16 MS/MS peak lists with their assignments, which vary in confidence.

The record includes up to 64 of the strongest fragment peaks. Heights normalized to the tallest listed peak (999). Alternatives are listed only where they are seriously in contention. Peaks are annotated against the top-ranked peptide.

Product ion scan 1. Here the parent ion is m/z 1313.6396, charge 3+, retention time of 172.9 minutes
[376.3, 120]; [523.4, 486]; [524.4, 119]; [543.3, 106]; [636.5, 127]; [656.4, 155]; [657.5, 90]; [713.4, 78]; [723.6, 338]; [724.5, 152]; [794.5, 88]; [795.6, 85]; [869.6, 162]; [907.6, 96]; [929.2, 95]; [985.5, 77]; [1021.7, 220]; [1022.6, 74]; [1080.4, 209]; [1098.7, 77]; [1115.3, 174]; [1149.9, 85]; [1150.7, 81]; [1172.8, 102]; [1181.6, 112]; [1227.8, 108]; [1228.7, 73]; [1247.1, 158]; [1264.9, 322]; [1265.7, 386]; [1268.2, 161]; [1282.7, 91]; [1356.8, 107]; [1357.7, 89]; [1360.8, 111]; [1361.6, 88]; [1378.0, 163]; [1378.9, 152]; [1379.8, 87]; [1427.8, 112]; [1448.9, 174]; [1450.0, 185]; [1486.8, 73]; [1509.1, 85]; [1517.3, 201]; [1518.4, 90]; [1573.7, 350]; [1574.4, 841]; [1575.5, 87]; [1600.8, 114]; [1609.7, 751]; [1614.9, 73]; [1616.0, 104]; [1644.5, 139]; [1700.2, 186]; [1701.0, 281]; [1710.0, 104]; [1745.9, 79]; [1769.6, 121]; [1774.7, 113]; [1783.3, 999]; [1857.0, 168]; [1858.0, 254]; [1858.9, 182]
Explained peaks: 523.4 [y2+], 1573.7 [b28++], 723.6 [y4+], 1264.9 [y9+], 1021.7 [y7+], 1450.0 [y11+ iso1], 1115.3 [b20++], 1448.9 [y11+], 1857.0 [b16+], 869.6 [b8+], 656.4 [b5+], 724.5 [y4+ iso1], 636.5 [y3+], 376.3 [y1+], 524.4 [y2+ iso1], 1360.8 [y10-NH3+], 1227.8 [y20++ or b11+], 1356.8 [b12+ or y22++], 543.3 [b4+], 907.6 [y6+], 929.2 [b16++], 794.5 [y5+], 1361.6 [y10-NH3+ iso1], 713.4 [b6+], 1022.6 [y7+ iso1], 1614.9 [b14+]
Best match: [TMT6plex]-AGNALGGVDNEEEEELGDEAMMALDQNLASLFK[TMT6plex]
Estimated probability: 99%
Calculated mass: 3937.8967 Da

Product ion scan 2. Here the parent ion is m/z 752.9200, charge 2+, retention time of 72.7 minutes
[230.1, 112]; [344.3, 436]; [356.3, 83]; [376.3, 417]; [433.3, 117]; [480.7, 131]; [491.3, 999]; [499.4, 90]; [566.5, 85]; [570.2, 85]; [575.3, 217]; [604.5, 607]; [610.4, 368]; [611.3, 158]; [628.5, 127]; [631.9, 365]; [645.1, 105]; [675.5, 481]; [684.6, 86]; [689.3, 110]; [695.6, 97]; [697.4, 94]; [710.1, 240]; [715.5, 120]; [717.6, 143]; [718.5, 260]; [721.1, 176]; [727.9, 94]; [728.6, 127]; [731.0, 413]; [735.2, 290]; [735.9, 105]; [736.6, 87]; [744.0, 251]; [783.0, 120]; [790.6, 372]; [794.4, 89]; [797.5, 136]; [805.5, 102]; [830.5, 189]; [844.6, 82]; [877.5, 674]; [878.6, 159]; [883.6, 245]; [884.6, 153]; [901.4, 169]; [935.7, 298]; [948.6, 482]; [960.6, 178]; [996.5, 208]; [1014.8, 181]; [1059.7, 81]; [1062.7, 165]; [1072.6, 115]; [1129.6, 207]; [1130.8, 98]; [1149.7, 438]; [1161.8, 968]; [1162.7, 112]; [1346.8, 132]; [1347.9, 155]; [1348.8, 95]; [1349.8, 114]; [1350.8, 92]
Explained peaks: 1161.8 [y11+], 344.3 [b1+], 610.4 [b4-NH3+], 935.7 [y9+], 744.0 [parent-H2O++], 960.6 [b7+], 611.3 [b4-NH3+ iso1], 797.5 [b6+], 1162.7 [y11+ iso1], 684.6 [b5+], 570.2 [b3+], 1059.7 [b8+]
Best match: [TMT6plex]-NPEGGLYVAVTR
Estimated probability: 99%
Calculated mass: 1503.8248 Da

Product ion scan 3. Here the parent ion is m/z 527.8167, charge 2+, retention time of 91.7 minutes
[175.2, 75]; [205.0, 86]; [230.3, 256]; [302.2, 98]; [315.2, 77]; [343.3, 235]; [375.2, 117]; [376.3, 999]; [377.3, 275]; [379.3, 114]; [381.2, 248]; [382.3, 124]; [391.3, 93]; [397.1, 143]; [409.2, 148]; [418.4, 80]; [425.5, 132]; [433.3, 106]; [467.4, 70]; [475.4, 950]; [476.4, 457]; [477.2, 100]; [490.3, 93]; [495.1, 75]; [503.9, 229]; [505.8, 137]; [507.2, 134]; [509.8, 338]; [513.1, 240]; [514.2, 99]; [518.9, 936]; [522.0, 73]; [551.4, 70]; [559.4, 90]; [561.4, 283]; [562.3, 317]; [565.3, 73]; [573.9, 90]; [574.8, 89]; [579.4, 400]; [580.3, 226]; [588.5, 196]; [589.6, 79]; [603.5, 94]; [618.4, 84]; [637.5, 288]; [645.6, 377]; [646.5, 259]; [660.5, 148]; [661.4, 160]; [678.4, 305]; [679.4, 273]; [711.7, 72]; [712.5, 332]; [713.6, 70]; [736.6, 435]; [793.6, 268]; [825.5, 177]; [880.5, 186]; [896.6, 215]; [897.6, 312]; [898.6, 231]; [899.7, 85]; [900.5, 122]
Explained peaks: 518.9 [parent-H2O++], 736.6 [b4+], 712.5 [y6+], 637.5 [b3+], 793.6 [b5+], 343.3 [b1+], 880.5 [b6+], 302.2 [y3-NH3+], 490.3 [b2+], 418.4 [y4+], 315.2 [a1+], 175.2 [y1+], 565.3 [y5+], 713.6 [y6+ iso1]
Best match: [TMT6plex]-LFFVGSR
Estimated probability: 85%
Calculated mass: 1053.6174 Da

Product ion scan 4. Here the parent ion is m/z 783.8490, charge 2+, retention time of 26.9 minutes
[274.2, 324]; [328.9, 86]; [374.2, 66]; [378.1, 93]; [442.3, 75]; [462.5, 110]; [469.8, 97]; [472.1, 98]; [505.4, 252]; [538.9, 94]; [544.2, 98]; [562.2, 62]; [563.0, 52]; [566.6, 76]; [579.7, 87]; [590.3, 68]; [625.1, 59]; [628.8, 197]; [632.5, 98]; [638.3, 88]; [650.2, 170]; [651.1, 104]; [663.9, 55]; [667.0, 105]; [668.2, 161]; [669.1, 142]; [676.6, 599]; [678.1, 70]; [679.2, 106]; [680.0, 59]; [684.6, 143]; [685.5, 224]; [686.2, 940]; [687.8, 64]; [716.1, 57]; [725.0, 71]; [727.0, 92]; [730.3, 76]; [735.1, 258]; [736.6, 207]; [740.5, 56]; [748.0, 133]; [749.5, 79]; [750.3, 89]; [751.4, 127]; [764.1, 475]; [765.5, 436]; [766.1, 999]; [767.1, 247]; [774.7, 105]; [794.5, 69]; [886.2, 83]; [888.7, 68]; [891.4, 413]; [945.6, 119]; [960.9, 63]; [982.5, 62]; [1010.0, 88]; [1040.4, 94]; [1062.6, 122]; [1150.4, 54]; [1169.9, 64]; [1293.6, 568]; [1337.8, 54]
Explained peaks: no ion series assigned
Best match: unknown

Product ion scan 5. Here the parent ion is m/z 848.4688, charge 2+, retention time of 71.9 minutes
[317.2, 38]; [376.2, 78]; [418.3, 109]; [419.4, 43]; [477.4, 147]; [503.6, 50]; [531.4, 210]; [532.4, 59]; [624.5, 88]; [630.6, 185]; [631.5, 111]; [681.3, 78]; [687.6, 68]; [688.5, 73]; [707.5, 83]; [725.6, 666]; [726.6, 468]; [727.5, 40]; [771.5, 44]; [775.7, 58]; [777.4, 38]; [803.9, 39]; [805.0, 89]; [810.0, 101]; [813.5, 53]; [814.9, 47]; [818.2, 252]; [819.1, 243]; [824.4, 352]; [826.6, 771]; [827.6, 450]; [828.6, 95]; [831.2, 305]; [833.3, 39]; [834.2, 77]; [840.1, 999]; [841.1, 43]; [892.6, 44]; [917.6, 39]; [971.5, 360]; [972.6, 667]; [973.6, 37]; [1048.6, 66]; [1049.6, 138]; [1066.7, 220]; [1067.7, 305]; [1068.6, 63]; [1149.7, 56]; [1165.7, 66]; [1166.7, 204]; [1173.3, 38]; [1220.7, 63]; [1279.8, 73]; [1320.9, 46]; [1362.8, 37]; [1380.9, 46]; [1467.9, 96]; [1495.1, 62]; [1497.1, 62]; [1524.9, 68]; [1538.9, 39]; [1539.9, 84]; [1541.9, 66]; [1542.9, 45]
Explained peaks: no ion series assigned
Best match: no reliable match

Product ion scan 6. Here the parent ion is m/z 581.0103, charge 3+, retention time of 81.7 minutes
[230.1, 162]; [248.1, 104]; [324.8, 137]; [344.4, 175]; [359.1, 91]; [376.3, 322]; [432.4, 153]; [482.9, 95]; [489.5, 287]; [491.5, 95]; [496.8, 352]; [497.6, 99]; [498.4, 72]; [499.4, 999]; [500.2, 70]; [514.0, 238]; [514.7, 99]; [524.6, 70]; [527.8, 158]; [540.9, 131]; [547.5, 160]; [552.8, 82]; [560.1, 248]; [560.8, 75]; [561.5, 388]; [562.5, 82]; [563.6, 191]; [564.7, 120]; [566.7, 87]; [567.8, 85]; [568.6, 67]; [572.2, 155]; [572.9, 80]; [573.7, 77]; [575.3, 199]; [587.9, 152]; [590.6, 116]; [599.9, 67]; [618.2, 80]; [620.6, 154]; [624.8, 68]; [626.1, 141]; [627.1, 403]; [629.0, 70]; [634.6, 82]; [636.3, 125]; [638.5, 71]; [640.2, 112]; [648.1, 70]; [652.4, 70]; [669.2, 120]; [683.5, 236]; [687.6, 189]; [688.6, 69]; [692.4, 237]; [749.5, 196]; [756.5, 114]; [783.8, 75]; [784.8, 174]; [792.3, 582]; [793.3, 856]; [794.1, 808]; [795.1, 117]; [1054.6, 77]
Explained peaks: 627.1 [b6++], 561.5 [b5++], 496.8 [b4++], 376.3 [y1+], 489.5 [y2+], 575.3 [parent-H2O+++], 749.5 [y4+], 620.6 [y3+], 432.4 [b3++], 359.1 [b2++ or b1+], 618.2 [b6-H2O++]
Best match: [TMT6plex]-EK[TMT6plex]FEEMIK[TMT6plex]
Estimated probability: 85%
Calculated mass: 1740.0100 Da

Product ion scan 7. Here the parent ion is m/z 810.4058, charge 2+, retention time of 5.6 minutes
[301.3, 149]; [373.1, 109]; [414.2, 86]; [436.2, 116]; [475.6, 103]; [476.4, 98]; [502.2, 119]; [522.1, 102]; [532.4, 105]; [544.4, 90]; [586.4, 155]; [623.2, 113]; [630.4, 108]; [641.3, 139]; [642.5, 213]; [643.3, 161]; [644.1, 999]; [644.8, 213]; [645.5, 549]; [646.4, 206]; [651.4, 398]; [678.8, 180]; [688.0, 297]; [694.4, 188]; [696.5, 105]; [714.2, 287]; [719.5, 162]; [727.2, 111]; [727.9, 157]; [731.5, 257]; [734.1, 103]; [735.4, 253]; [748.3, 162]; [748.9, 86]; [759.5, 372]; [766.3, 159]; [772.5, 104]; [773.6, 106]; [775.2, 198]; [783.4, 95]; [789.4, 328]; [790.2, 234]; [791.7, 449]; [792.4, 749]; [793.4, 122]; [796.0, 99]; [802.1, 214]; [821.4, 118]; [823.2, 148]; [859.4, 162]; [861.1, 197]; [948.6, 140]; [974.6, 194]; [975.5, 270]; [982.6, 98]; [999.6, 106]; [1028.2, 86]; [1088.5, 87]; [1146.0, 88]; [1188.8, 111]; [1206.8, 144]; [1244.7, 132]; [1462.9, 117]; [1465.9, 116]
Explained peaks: no ion series assigned
Best match: unknown

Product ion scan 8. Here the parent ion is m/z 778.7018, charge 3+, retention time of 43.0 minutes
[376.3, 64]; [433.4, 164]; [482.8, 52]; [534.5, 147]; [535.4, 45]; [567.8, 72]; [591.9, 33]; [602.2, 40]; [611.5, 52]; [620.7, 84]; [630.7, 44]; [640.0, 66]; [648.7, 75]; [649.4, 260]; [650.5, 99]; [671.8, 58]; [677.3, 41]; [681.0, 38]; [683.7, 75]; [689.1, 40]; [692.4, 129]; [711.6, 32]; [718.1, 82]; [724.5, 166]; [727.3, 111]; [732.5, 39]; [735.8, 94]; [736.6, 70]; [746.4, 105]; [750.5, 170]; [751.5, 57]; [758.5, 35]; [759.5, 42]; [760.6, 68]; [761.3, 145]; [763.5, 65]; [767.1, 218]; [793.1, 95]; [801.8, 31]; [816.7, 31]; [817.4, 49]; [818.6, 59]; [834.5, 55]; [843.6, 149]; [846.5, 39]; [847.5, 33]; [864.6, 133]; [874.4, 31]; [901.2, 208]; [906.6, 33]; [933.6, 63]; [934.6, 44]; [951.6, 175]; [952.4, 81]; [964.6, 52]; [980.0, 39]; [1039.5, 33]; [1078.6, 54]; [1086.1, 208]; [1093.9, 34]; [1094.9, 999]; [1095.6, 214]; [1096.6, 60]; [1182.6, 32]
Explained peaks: no ion series assigned
Best match: unidentified

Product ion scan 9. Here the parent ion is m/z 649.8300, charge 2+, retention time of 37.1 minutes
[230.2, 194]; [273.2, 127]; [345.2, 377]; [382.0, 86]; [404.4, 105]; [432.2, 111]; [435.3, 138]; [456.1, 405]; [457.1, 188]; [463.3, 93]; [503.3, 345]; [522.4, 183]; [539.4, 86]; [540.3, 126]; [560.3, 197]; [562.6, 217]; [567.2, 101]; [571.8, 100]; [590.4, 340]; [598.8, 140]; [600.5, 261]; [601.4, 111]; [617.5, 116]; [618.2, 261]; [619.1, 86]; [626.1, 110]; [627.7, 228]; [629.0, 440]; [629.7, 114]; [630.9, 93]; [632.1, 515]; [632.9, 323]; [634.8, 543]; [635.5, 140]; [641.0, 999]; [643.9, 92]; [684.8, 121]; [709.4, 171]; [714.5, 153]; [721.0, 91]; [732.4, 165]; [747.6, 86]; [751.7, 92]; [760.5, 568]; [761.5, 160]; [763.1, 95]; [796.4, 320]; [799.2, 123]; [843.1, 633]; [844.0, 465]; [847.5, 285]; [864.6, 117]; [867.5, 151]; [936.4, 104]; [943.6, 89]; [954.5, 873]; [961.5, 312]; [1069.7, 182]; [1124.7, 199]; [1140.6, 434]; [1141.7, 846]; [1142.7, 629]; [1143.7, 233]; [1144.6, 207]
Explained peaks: 641.0 [parent-H2O++], 954.5 [y9+], 760.5 [b6+], 345.2 [b1+], 503.3 [b3+], 590.4 [b4+], 796.4 [y7+], 961.5 [b8+], 847.5 [b7+], 1124.7 [b9+], 709.4 [y6+], 732.4 [a6+], 761.5 [b6+ iso1], 867.5 [y8+], 435.3 [y3-NH3+], 432.2 [b2+], 404.4 [a2+], 943.6 [b8-H2O+], 539.4 [y4+]
Best match: [TMT6plex]-DSASGLSNYR
Estimated probability: 99%
Calculated mass: 1297.6465 Da

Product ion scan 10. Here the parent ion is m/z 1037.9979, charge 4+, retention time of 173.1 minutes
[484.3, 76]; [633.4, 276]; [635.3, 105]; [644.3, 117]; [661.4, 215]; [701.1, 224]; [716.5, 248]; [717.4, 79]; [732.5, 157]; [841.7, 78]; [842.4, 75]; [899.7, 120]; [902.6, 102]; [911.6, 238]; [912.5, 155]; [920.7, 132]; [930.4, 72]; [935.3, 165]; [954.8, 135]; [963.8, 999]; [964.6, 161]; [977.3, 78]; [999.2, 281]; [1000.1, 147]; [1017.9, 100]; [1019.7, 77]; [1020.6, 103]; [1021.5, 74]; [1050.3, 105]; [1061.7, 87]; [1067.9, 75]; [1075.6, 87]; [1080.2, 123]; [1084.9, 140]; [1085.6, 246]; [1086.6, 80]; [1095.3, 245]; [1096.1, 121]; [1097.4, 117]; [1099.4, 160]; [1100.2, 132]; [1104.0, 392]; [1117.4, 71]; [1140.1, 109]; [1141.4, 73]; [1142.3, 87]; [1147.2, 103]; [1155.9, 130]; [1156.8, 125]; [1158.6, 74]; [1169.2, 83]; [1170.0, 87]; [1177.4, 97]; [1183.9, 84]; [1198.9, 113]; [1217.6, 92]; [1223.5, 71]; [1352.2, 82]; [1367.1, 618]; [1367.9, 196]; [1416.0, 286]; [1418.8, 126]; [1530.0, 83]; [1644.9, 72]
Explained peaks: no ion series assigned
Best match: no confident match

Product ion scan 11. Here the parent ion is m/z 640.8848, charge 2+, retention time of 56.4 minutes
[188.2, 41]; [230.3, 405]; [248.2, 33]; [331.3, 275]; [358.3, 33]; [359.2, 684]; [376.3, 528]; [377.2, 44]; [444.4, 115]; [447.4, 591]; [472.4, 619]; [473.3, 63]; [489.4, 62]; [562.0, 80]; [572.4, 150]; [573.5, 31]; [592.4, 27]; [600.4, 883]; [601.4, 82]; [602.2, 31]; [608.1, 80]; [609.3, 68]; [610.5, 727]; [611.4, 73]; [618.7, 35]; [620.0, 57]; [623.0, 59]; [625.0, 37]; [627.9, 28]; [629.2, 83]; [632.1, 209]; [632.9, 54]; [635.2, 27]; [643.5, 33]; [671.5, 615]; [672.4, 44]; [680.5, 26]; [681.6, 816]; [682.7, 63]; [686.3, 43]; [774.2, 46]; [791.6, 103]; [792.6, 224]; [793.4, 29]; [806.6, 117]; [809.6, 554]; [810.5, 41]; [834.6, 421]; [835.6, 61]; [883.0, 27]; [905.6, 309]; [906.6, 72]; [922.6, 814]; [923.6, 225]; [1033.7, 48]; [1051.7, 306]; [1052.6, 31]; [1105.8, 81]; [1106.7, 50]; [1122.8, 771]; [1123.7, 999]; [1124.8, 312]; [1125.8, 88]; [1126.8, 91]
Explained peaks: 600.4 [b3+], 681.6 [y4+], 922.6 [y6+], 610.5 [y3+], 359.2 [b1+], 472.4 [b2+], 671.5 [b4+], 447.4 [y2+], 809.6 [y5+], 376.3 [y1+], 834.6 [b5+], 905.6 [b6+], 331.3 [a1+], 923.6 [y6+ iso1], 792.6 [y5-NH3+], 632.1 [parent-H2O++], 572.4 [a3+], 806.6 [a5+], 444.4 [a2+], 791.6 [y5-H2O+], 601.4 [b3+ iso1], 611.4 [y3+ iso1], 906.6 [b6+ iso1], 682.7 [y4+ iso1], 473.3 [b2+ iso1], 835.6 [b5+ iso1], 672.4 [b4+ iso1], 377.2 [y1+ iso1], 810.5 [y5+ iso1], 358.3 [y1-H2O+], 643.5 [a4+], 793.4 [y5-NH3+ iso1], 592.4 [y3-H2O+]
Best match: [TMT6plex]-ELQAYAK[TMT6plex]
Estimated probability: 95%
Calculated mass: 1279.7542 Da

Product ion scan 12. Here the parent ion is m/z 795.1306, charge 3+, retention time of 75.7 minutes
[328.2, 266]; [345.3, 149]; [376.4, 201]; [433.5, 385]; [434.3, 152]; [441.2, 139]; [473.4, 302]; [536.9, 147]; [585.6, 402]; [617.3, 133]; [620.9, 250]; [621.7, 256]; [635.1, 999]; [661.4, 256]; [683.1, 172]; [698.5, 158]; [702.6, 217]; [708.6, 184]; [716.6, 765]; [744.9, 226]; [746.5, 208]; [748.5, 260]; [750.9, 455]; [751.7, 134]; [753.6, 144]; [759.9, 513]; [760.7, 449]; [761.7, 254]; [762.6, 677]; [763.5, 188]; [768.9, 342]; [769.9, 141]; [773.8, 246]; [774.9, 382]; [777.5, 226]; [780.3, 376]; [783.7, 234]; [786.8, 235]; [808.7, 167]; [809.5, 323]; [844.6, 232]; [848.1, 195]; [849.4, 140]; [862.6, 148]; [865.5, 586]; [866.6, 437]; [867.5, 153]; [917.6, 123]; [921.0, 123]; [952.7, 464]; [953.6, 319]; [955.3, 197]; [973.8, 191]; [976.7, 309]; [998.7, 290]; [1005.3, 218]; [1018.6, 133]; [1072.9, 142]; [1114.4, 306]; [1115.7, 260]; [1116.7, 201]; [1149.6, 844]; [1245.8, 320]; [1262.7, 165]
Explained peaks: 635.1 [b8++], 716.6 [b9++], 865.5 [y8+], 759.9 [b10++], 952.7 [y9+], 585.6 [b7++], 433.5 [y8++], 953.6 [y9+ iso1], 998.7 [b5-NH3+], 1115.7 [y10+], 1116.7 [y10+ iso1], 848.1 [b12-H2O++], 808.7 [b11++], 536.9 [b6++]
Best match: [TMT6plex]-K[TMT6plex]LEEGGPVYSPPAQVVVR
Estimated probability: 70%

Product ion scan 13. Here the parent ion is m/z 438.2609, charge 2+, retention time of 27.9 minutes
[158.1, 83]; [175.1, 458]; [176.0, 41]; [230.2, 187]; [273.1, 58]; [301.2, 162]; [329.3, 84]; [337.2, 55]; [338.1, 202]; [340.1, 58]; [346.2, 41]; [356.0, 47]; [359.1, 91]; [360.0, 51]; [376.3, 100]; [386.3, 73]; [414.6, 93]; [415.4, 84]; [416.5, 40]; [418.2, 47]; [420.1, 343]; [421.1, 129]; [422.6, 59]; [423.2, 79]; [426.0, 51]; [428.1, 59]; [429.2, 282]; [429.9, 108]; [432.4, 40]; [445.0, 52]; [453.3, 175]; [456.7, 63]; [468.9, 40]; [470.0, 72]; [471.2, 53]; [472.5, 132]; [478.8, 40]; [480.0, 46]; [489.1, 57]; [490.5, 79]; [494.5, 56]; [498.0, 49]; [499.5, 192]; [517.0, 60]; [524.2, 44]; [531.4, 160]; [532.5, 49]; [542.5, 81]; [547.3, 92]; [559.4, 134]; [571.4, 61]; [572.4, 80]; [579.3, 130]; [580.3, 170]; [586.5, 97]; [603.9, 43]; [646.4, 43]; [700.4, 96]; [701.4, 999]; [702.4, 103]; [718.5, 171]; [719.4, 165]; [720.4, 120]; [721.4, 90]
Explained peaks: no ion series assigned
Best match: not identified

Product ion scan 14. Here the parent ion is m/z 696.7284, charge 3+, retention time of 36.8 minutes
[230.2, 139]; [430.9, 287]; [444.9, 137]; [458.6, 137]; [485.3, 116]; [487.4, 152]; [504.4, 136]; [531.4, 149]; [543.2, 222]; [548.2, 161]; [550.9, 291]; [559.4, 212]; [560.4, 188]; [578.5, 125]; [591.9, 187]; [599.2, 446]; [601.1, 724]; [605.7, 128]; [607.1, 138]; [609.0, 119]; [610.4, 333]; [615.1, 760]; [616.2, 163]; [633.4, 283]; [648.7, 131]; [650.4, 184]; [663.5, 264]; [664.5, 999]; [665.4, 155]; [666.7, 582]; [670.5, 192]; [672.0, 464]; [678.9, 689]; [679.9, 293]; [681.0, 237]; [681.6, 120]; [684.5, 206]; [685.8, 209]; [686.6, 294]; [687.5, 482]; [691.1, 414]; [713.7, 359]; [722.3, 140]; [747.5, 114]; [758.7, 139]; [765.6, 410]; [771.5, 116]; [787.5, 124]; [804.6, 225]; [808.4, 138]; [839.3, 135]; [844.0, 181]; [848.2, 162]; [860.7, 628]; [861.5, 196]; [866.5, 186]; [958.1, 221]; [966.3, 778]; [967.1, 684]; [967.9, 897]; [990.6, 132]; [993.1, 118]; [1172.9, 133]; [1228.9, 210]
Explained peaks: 664.5 [y3+], 615.1 [b7++], 860.7 [y5+], 691.1 [parent-H2O+++], 765.6 [y9++], 550.9 [b6++], 430.9 [y5++], 663.5 [b8++], 559.4 [b3+], 861.5 [y5+ iso1], 665.4 [y3+ iso1], 531.4 [a3+], 504.4 [y2+]
Best match: [TMT6plex]-AEEK[TMT6plex]PSQPVC[Carbamidomethyl]QK[TMT6plex]
Estimated probability: 60%

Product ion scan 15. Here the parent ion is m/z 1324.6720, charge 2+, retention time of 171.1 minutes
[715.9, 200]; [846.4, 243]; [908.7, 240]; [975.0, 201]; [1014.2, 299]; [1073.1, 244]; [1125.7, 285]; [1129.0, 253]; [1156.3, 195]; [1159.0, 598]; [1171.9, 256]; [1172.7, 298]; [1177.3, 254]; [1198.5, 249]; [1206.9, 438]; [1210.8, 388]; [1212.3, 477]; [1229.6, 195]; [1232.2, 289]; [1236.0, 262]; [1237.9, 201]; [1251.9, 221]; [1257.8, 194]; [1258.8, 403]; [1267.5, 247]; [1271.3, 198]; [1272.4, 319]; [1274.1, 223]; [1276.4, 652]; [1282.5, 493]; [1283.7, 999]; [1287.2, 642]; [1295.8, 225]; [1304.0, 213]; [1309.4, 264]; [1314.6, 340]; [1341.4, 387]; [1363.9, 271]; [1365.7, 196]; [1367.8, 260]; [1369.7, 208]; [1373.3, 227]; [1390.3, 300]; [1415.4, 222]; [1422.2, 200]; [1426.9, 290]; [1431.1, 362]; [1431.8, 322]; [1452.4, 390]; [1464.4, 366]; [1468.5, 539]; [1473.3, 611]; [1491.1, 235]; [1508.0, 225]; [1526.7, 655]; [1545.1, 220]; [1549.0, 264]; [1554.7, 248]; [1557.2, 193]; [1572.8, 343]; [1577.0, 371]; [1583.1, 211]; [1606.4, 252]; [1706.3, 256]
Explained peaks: no ion series assigned
Best match: not identified

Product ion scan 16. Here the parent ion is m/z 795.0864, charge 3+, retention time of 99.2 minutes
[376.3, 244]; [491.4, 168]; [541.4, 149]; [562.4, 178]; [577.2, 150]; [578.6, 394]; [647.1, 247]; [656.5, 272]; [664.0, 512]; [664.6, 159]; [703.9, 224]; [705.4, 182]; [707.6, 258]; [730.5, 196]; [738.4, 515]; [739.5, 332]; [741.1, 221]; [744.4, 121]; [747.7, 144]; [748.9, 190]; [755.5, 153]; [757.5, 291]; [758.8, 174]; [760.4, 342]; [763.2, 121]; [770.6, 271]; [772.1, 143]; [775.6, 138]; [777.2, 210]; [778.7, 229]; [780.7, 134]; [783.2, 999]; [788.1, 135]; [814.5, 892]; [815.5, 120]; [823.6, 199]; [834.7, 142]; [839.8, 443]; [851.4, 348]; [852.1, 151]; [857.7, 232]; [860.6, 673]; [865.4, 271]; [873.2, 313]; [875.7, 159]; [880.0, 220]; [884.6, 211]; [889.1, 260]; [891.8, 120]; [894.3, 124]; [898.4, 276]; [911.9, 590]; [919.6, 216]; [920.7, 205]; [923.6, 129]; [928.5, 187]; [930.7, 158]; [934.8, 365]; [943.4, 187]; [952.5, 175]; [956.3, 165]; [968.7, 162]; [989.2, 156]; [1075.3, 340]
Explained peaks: 814.5 [y13++], 738.4 [y4+], 664.0 [b11-H2O++], 578.6 [y3+ or b9++], 851.4 [y5+], 376.3 [y1+], 823.6 [b14++], 952.5 [y6+], 491.4 [y2+]
Best match: [TMT6plex]-NLEAVETLGSTSTIC[Carbamidomethyl]SDK[TMT6plex]
Estimated probability: 70%

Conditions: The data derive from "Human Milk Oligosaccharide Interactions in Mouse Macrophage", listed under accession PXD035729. The sample derives from Mus musculus. The sample: strain: RAW 264.7; material: macrophage cells; extract: streptavidin enrichment of probe-crosslinked proteins. Digestion: trypsin. Dissociation method: CID. Expect fragment mass errors of up to 0.5 m/z.